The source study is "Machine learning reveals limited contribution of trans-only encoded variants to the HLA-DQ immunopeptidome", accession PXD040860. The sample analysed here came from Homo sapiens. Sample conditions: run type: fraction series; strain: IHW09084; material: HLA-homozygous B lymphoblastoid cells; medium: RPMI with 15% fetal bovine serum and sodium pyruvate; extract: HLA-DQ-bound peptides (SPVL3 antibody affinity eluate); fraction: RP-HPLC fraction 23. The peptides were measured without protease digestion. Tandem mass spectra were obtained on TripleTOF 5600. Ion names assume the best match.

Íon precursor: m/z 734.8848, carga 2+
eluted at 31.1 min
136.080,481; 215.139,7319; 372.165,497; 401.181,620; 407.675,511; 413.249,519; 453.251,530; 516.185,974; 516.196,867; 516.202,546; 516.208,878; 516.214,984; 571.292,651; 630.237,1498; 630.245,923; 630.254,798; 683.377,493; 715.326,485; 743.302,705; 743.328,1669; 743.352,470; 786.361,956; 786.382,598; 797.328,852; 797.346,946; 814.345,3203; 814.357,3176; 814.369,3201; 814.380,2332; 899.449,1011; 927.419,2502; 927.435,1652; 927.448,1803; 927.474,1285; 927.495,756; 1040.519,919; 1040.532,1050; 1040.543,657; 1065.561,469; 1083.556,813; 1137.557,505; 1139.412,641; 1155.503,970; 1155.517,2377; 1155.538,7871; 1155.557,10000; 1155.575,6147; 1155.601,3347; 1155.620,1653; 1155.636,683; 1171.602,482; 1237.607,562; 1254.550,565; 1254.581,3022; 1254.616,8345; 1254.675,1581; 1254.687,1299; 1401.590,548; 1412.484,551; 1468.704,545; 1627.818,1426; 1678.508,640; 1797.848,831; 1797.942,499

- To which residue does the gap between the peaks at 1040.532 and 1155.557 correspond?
  Gap: 115.025 | Match: aspartate (D) | Residue mass: 115.027

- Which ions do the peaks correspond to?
  y2 +PV 215.139; b4 516.202; b5 +N 630.245; b6 +I 743.328; b6²⁺ 372.165; b7 +A 814.369; b8 +I 927.448; b9 +I 1040.532; b10 +D 1155.557; b11 +V 1254.616; b7-NH3 797.346; b10-H2O 1137.557; b11-NH3 1237.607; a8 899.449

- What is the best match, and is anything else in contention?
  REDDNIAIIDVPV (secure)

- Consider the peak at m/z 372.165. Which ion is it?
  Identity of m/z 372.165: b6²⁺ - the first 6 residues (REDDNI), charge 2+.

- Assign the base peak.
  The annotation at m/z 1155.557 is b10, which stands for the first 10 residues (REDDNIAIID), charge 1+.

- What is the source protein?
  Integral membrane protein 2A (ITM2A, O43736), residues 118 to 130.